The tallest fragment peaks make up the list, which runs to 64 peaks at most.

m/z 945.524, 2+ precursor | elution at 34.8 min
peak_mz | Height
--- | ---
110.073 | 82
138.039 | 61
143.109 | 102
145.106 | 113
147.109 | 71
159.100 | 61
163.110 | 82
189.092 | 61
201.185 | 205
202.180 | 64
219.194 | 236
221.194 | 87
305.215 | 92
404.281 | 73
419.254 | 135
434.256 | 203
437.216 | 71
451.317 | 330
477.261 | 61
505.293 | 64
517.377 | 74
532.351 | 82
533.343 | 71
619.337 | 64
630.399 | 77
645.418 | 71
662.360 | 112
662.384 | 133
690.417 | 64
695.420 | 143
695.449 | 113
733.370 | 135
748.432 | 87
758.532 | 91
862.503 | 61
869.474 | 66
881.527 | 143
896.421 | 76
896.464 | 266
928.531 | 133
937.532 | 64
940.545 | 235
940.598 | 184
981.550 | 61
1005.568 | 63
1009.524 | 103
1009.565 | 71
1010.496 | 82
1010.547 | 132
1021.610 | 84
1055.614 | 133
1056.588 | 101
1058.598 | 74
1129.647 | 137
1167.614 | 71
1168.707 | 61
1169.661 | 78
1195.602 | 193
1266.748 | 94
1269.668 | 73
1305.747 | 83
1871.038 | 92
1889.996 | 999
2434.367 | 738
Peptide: (itraq8)-EANNYLWPFK(itraq8) (prob. 99%)
PTMs: an iTRAQ 8-plex tag on the N-terminus and an iTRAQ 8-plex tag on K10 | Chemical formula: C76[13C]14H132N20[15N]2O22 | Calculated mass: 1889.0297 Da | Intensity explained: 18% | Cleavages seen: 7 of 9 | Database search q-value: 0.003 | From protein: 60S ribosomal protein (Ahy_B06g086064, A0A444YWM5) | Taxon: Arachis hypogaea | Residues the ladder does not order: Y5-L6, P8-F9
Assignments: y1 (451.317); y3 (695.449); y4 (881.527); b1 (434.256); b2 (505.293); b3 (619.337); b4 (733.370); b6 (1009.524); b7 (1195.602); a7 (1167.614); intact tag (305.215)

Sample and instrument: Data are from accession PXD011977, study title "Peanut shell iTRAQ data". Source species: Arachis hypogaea. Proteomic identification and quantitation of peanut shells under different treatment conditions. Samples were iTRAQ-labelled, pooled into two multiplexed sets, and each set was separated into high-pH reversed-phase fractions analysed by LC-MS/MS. The sample: run type: fraction series; material: shell; extract: high-pH reversed-phase peptide fraction; itraq channels: mixed treatment conditions. The enzyme used for digestion was trypsin. Which instrument? TripleTOF 5600.